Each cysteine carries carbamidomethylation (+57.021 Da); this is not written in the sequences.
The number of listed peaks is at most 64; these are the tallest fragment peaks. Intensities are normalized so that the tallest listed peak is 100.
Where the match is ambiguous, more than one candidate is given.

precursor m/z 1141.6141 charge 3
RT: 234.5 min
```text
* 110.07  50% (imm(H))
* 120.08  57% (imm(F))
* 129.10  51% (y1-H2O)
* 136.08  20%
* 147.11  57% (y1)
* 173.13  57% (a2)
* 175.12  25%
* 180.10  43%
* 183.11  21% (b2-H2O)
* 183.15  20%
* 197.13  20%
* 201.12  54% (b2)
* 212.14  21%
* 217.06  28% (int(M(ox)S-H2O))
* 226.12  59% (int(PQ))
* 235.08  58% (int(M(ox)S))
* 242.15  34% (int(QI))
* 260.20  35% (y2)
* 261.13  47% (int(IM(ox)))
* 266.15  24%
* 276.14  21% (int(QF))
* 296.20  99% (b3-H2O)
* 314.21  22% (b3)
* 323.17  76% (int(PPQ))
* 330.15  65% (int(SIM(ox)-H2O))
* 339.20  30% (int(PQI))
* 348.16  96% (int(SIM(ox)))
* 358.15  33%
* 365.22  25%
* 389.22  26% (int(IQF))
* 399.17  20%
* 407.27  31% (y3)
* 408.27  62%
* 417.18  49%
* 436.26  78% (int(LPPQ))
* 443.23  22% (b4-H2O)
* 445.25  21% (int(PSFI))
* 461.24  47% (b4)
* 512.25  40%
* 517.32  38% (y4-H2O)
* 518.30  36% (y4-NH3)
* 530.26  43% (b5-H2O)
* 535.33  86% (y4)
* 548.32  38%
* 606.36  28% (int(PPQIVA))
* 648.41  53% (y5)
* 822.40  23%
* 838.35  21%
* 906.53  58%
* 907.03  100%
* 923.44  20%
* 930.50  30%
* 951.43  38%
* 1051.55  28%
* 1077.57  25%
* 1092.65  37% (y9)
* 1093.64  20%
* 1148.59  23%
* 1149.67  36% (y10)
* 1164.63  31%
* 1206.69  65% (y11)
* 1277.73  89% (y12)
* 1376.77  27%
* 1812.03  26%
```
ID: LSIM(ox)SIENCPLSHLPPQIVAGGPSFIIQFLK - 90%
Mods: oxidation on M4; Chemical formula: C157H252N38O43S2; Calculated mass: 3421.8142 Da; Intensity explained: 66%; Neutral mass: 3421.820 Da; Residues the ladder does not order: L1-S2, S5-V19, P23-I26

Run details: Sample: Homo sapiens. Protein cleavage by trypsin. Fragmentation used: HCD.